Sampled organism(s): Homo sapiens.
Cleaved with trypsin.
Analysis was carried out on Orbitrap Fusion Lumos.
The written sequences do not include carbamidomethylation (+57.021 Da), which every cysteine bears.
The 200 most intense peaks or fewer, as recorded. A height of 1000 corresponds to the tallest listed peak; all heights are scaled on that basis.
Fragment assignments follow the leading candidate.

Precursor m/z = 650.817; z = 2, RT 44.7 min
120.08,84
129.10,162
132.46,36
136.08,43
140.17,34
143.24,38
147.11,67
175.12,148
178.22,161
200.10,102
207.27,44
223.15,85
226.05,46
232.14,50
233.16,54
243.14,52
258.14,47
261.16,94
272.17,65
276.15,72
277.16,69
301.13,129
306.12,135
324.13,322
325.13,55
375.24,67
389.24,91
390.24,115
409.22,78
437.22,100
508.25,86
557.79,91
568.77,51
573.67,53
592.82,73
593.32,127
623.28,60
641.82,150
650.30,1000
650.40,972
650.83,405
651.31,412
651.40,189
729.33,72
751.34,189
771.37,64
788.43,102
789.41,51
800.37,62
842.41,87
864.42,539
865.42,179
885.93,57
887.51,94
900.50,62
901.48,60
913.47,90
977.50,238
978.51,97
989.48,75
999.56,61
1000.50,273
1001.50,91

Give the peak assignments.
120.08 F immonium, 175.12 y1, 232.14 y2, 306.12 b3-H2O, 324.13 b3, 325.13 b3 M+1, 437.22 b4, 508.25 y4, 557.79 y9^2, 623.28 y5, 641.82 prec-H2O^2, 751.34 y6, 864.42 y7, 865.42 y7 M+1, 977.50 y8, 978.51 y8 M+1

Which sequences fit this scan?
EGHILQDFEGR (99%)

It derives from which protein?
Transforming growth factor-beta receptor-associated protein 1 (TGFBRAP1, Q8WUH2), residues 286 to 296.

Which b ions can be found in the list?
b3 and b4.

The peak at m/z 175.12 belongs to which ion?
The peak at m/z 175.12 is the ion y1, which here means the last residue (R), charge 1+.